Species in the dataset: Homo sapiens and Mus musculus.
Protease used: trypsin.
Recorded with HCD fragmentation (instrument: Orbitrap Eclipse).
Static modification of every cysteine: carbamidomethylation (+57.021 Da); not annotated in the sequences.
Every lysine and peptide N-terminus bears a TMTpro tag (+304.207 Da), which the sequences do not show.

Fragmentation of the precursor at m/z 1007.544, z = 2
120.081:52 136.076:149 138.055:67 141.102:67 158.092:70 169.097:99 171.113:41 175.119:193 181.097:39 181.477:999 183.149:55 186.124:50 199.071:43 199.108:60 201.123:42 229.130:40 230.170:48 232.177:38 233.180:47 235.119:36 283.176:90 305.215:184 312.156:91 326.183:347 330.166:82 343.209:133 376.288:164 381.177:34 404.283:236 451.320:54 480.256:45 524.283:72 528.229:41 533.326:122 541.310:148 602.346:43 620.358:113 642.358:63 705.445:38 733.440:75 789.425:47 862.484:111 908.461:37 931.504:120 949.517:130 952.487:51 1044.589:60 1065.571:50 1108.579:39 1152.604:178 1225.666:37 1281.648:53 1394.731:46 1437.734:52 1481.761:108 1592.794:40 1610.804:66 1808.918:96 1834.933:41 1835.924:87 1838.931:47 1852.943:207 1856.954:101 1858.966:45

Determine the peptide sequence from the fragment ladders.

Precursor m/z = 1007.544, charge = 2+, neutral mass = 2013.073 Da.

In the y series, reading runs from the C-terminus and begins at water plus a proton (19.018):
y1 175.119: +156.101 = R
y3 343.209: +168.090 = tentatively A + P, order unknown
y5 541.310: +198.101 = tentatively P + T, order unknown
y6 642.358: +101.048 = T
y7 789.425: +147.067 = F
y8 952.487: +163.062 = Y
y9 1065.571: +113.084 = L/I
y10 1152.604: +87.033 = S
y11 1281.648: +129.044 = E
y12 1394.731: +113.083 = L/I
y13 1481.761: +87.030 = S
y14 1610.804: +129.043 = E
Gap from the last y ion to MH+: 403.28 = V with the terminal +304.21

b ladder, read from the N-terminal end, beginning with a proton (1.007):
b1 404.283: +403.276 = V with the terminal +304.21
b2 533.326: +129.043 = E
b3 620.358: +87.032 = S
b4 733.440: +113.082 = L/I
b5 862.484: +129.044 = E
b6 949.517: +87.033 = S
b8 1225.666: +276.149 = tentatively L/I + Y, order unknown

What the steps support is VESLESLYFT<198.101><168.090>R; they leave the rest open. Each L may be isoleucine.

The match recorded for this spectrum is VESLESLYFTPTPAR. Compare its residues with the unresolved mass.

198.101 = PT (calculated 198.100)
168.090 = PA (calculated 168.090)
The peptide's calculated mass is 2013.074 Da.

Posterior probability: 0.99
Peak annotations:
ion	m/z
y1+	175.119
y3+	343.209
y5+	541.310
y6+	642.358
y7+	789.425
y8+	952.487
y9+	1065.571
y10+	1152.604
y11+	1281.648
y12+	1394.731
y13+	1481.761
y14+	1610.804
b1+	404.283
b2+	533.326
b3+	620.358
b4+	733.440
b5+	862.484
b6+	949.517
b8+	1225.666
y1-NH3+	158.092
y2-NH3+	229.130
y3-NH3+	326.183
y5-NH3+	524.283
y14-H2O+	1592.794
b3-H2O+	602.346
b6-H2O+	931.504
b7-H2O+	1044.589
a1+	376.288
a4+	705.445
internal-PA-CO	141.102
internal-PA	169.097
internal-TP-CO	171.113
internal-TP-H2O	181.097
internal-TP	199.108
internal-SL	201.123
internal-ESL-H2O	312.156
internal-ESL	330.166
immonium F	120.081
immonium Y	136.076
whole tag	305.215